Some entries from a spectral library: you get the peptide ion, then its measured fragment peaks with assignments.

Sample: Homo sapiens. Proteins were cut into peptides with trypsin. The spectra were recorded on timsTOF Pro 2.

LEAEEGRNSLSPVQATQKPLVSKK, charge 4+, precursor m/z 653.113
243.1480 1
314.1690 2 b3
362.2380 1 y3
412.2190 1 int. SPVQ
504.2990 1 y14 3+
521.2490 3
525.3410 2 int. PLVSK
550.2030 2
550.7850 2
571.7670 1
631.2700 1
633.3170 3 b12-H2O 2+
635.3070 1
654.9560 1
655.3990 1 y12-NH3 2+
671.4480 11 y6
699.3480 1
712.9320 1
716.3310 2
745.3570 1
760.0730 2
799.5390 5 y7
832.7800 1 y23 3+
855.3620 1
857.3930 1
872.4030 2
882.5330 1
909.4010 2
911.4150 1
913.4770 1
926.4460 1
927.5970 2 y8
944.4490 3
953.5470 2
986.4490 2 b9
1028.6410 2 y9
1055.4550 2
1071.5300 3
1073.5020 1
1099.6680 2 y10
1140.5601 2
1142.3361 1
1186.5760 2 b11
1227.7550 4 y11
1269.6100 1
1277.7740 3
1283.6219 4 b12
1340.6810 2
1423.8530 9 y13
1468.8370 3
1510.8810 6 y14
1764.4709 2
2038.3060 9
2166.2271 10
2220.1411 2
2239.1809 4
2296.2590 18 y21
2349.2620 11 y22-H2O
2351.2500 5
2367.2939 100 y22
2479.2490 19
2496.3621 38 y23
2498.3540 8
2591.3821 5
Confidence: 0.99

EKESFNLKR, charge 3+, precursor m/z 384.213
240.1310 17 b2-H2O
264.0790 45
268.1230 16
286.2000 17
288.2100 17
303.2190 37 y2
328.1320 23
335.5190 15
359.2390 31
363.1940 18
369.1980 26
372.2270 14
398.7150 14
416.2130 23
416.3010 76 y3
421.1170 39
425.2590 30
441.2710 14
447.2520 18 y7 2+
451.2680 27
456.2130 26 b4-H2O
460.1820 19
468.2910 21
470.2330 23
485.3170 42
496.2850 19
512.3070 33
513.3140 88 y4-NH3
516.2910 43
522.2770 17
528.2430 13
530.3370 89 y4
532.3340 16
541.3120 16
550.1260 15
550.2670 19
561.3320 15
568.1590 18
575.2850 21
583.3260 29
597.3210 13
599.3220 16
610.3470 24
639.1860 18
649.2570 13
654.2770 15
666.3660 30
673.3040 17
675.3700 26
677.4120 73 y5
703.3750 33
745.3660 19
746.4370 14 y6-H2O
747.4260 33 y6-NH3
764.4490 86 y6
814.3980 13
831.4210 19
875.4730 100 y7-H2O
877.4660 13
894.4760 22
903.4620 54
904.4810 14
947.3610 13
1133.5980 59
Confidence: 0.99